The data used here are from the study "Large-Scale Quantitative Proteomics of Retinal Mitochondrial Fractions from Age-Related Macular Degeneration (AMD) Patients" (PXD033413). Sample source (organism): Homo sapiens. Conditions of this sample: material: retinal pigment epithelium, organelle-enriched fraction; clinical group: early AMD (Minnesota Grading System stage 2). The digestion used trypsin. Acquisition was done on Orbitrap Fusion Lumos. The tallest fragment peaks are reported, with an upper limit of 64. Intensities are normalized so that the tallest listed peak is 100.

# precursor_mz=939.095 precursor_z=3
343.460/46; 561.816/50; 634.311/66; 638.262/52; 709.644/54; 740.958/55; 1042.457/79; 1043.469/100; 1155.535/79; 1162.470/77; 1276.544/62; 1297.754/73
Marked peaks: 1043.469 y9+ M+1; 1155.535 y10+; 1042.457 y9+; 1162.470 b10+; 634.311 y6+; 638.262 b11++
Peptide call: TSQHFNDMSNLVASQIMNYADVSSR - uncertain